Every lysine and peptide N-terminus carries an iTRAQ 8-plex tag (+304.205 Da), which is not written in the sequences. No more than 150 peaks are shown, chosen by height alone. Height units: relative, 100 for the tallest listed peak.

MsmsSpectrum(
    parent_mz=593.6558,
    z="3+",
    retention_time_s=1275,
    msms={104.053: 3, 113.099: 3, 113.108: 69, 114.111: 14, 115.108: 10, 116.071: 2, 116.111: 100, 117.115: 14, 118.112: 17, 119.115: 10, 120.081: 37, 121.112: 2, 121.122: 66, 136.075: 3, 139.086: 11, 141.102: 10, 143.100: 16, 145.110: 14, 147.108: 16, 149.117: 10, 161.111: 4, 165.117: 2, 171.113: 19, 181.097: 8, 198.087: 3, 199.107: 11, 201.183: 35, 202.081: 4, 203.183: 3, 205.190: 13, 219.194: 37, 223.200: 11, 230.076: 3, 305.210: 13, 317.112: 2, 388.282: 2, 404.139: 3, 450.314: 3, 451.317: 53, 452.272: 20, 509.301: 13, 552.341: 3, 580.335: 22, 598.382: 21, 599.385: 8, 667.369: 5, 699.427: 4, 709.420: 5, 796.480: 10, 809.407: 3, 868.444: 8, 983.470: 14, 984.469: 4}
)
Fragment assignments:
  116.111 reporter ion
  113.108 reporter ion
  121.122 reporter ion
  451.317 y1
  580.335 b3
  598.382 y2
  452.272 b1
  118.112 reporter ion
  117.115 reporter ion
  983.470 b7
  114.111 reporter ion
  509.301 b2
  305.210 tag ion
  796.480 y4
  115.108 reporter ion
  119.115 reporter ion
  868.444 b6
  599.385 y2 M+1
  667.369 b4
  699.427 y3
  984.469 b7 M+1
  552.341 a3
  404.139 int(SSND)
  121.112 reporter ion
Candidates:
* FGASSNDPTFK - very high, 99%
Mods: only the fixed ones | Chemical formula: C66[13C]14H123N19[15N]2O24 | Calculated monoisotopic mass: 1777.9460 Da | Precursor mass error: -0.3 ppm | Measured neutral mass: 1777.946 Da

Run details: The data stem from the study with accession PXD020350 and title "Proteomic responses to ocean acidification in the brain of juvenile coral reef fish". Species of origin: Acanthochromis polyacanthus. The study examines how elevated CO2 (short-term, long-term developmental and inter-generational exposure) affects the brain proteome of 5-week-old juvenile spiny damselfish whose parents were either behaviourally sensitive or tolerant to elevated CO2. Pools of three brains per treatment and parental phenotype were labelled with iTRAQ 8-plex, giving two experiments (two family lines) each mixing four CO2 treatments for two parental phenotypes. Recorded for this sample: material: whole brain; time: juvenile, 5 weeks old; extract: protein, tryptic peptides, SCX fractionated; mixed channels: control and elevated CO2 (short-term, long-term, inter-generational) for sensitive and tolerant parental phenotypes. Proteolytic enzyme: trypsin. Instrument | Q Exactive HF.